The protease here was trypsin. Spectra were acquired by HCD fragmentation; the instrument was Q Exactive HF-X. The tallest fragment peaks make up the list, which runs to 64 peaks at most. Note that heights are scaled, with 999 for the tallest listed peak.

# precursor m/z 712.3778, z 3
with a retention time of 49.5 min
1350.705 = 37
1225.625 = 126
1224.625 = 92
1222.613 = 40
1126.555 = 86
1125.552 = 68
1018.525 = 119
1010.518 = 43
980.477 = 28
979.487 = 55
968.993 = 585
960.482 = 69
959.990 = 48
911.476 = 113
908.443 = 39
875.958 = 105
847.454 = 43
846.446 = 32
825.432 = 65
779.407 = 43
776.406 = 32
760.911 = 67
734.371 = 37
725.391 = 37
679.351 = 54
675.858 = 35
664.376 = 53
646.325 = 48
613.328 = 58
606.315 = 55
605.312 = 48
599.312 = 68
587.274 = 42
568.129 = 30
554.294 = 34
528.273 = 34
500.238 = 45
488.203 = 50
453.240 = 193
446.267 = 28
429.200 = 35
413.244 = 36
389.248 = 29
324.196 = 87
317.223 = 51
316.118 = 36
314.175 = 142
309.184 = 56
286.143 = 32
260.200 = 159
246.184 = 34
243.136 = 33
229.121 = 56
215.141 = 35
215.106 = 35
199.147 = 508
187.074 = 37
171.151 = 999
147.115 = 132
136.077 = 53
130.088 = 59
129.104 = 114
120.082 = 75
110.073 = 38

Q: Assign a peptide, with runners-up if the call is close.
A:
1. VVDATEAVKDKAEDAFEAVK (99%)

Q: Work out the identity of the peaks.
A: 120.082 imm(F); 129.104 y1-H2O; 130.088 y1-NH3; 147.115 y1; 171.151 a2; 187.074 internal-DA; 199.147 b2; 215.106 internal-VD; 246.184 y2; 286.143 internal-VDA; 314.175 b3; 316.118 internal-AED; 317.223 y3; 446.267 y4; 554.294 y10²⁺; 646.325 y18³⁺; 664.376 y6; 675.858 y12²⁺; 679.351 y19³⁺; 725.391 y13²⁺; 760.911 y14²⁺; 779.407 y7; 825.432 y15²⁺; 875.958 y16²⁺; 908.443 y8; 911.476 y17²⁺; 959.990 y18-H2O²⁺; 960.482 y18-NH3²⁺; 968.993 y18²⁺; 979.487 y9; 1018.525 y19²⁺; 1222.613 y11; 1350.705 y12